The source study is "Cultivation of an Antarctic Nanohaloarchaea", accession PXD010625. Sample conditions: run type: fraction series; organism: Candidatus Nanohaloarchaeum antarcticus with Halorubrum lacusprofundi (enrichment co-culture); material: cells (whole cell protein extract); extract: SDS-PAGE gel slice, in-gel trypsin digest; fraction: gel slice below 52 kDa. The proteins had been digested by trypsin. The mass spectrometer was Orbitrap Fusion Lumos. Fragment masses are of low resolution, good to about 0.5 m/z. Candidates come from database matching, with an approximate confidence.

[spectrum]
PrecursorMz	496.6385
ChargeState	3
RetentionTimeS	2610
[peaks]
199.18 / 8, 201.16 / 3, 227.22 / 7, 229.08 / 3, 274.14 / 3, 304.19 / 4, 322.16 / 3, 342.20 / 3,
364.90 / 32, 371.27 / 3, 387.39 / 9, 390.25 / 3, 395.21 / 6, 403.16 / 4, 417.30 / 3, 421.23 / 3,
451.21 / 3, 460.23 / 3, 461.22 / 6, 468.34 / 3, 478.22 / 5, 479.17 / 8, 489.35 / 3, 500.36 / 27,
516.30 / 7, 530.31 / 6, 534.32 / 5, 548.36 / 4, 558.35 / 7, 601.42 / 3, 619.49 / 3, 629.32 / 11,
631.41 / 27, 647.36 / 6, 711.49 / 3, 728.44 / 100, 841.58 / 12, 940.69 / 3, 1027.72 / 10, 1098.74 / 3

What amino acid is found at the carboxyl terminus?
The residue is arginine (R).

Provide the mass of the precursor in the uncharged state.
Take the m/z, subtract 1.00728, multiply what remains by 3, and you get 1486.894 Da.

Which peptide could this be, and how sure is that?
LIYASVLPMILVR
ID confidence: 99%

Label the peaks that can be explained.
m/z 274.14: y2 +VR
m/z 387.39: y3 +L
m/z 500.36: y4 +I
m/z 631.41: y5 +M
m/z 728.44: y6 +P
m/z 364.90: y6++
m/z 841.58: y7 +L
m/z 940.69: y8 +V
m/z 1027.72: y9 +S
m/z 1098.74: y10 +A
m/z 227.22: b2 +LI
m/z 390.25: b3 +Y
m/z 461.22: b4 +A
m/z 548.36: b5 +S
m/z 647.36: b6 +V
m/z 711.49: y6-NH3
m/z 530.31: b5-H2O
m/z 629.32: b6-H2O
m/z 199.18: a2

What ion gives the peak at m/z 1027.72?
m/z 1027.72 is due to y9, that is, the last 9 residues (SVLPMILVR), charge 1+.